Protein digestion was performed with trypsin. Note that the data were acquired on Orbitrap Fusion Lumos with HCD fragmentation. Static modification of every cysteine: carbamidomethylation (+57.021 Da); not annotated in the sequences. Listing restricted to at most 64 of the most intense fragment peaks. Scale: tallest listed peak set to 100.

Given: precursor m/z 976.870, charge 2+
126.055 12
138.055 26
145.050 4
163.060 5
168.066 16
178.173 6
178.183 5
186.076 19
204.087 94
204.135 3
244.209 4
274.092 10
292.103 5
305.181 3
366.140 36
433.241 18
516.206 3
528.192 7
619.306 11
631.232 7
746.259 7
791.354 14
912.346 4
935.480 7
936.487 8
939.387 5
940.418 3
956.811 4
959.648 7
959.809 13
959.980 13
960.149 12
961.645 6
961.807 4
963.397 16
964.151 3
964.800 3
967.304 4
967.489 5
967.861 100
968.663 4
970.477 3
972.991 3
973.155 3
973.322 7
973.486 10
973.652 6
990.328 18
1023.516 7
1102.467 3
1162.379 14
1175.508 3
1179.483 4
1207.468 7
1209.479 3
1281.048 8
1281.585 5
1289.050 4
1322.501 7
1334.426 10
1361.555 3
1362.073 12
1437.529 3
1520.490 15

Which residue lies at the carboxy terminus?
Lysine (K)

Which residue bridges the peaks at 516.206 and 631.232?
With a residue mass of 115.027, aspartate (D) matches the gap of 115.026.

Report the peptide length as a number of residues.
It contains 19 residues.

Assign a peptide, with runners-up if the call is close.
- ERDDDDEDGDGDADGATGK: 99%

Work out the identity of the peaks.
| m/z | ion |
|---|---|
| 204.14 | y2 +GK |
| 305.18 | y3 +T |
| 433.24 | y5 +GA |
| 619.31 | y7 +AD |
| 791.35 | y9 +GD |
| 963.40 | y11 +GD |
| 1207.47 | y13 +ED |
| 1322.50 | y14 +D |
| 1437.53 | y15 +D |
| 912.35 | y18(2+) +RDD |
| 516.21 | b4 |
| 631.23 | b5 +D |
| 746.26 | b6 +D |
| 990.33 | b8 +ED |
| 1162.38 | b10 +GD |
| 1334.43 | b12 +GD |
| 1520.49 | b14 +AD |
| 967.86 | precursor-H2O(2+) |

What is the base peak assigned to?
Peak at m/z 967.861, assigned precursor-H2O(2+): the whole peptide after loss of water.

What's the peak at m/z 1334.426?
The peak at m/z 1334.426 comes from b12, that is, the first 12 residues (ERDDDDEDGDGD), charge 1+.

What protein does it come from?
Methionine aminopeptidase 2 (Metap2, O08663, Mus musculus), residues 80 to 98.